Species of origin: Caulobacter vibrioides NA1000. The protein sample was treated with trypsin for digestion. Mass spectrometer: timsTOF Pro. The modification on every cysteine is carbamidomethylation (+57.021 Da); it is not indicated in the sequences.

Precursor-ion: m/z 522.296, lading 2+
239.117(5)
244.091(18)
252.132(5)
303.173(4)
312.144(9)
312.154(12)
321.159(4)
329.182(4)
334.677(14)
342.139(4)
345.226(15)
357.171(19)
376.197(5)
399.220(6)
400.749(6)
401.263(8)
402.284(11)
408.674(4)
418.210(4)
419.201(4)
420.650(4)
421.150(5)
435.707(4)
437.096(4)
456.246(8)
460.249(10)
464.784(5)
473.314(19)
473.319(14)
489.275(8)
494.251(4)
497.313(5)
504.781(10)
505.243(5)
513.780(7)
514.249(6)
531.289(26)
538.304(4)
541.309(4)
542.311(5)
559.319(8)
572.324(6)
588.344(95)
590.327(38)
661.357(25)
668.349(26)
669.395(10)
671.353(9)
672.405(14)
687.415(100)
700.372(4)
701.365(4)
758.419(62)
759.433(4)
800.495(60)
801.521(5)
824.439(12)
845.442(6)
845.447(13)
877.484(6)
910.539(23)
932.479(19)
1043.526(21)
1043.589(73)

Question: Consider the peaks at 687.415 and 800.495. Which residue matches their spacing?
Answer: For a gap of 113.080, the match is leucine or isoleucine (L/I), with residue mass 113.084.

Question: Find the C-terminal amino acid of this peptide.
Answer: Lysine, K.

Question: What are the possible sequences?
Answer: DQLVDAVRK
ID confidence: 0.99
Alternative assignments: n/a

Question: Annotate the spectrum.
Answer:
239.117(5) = unknown
244.091(18) = b2
252.132(5) = unknown
303.173(4) = unknown
312.144(9) = unknown
312.154(12) = unknown
321.159(4) = unknown
329.182(4) = a3
334.677(14) = unknown
342.139(4) = unknown
345.226(15) = unknown
357.171(19) = b3
376.197(5) = unknown
399.220(6) = internal LVDA
400.749(6) = y7^2
401.263(8) = unknown
402.284(11) = y3
408.674(4) = unknown
418.210(4) = unknown
419.201(4) = unknown
420.650(4) = unknown
421.150(5) = unknown
435.707(4) = unknown
437.096(4) = unknown
456.246(8) = b4
460.249(10) = unknown
464.784(5) = y8^2
473.314(19) = unknown
473.319(14) = y4
489.275(8) = unknown
494.251(4) = unknown
497.313(5) = unknown
504.781(10) = unknown
505.243(5) = unknown
513.780(7) = parent-17^2
514.249(6) = unknown
531.289(26) = unknown
538.304(4) = unknown
541.309(4) = unknown
542.311(5) = unknown
559.319(8) = unknown
572.324(6) = unknown
588.344(95) = y5
590.327(38) = unknown
661.357(25) = unknown
668.349(26) = unknown
669.395(10) = y6-18
671.353(9) = unknown
672.405(14) = unknown
687.415(100) = y6
700.372(4) = unknown
701.365(4) = unknown
758.419(62) = unknown
759.433(4) = unknown
800.495(60) = y7
801.521(5) = unknown
824.439(12) = unknown
845.442(6) = unknown
845.447(13) = unknown
877.484(6) = unknown
910.539(23) = y8-18
932.479(19) = unknown
1043.526(21) = unknown
1043.589(73) = parent
Looks chimeric with: LSSPATLNSR/2 at m/z 523.29, with y4 489.275, y5 590.327, y6 661.357, y7 758.419, y8 845.447, y9 932.479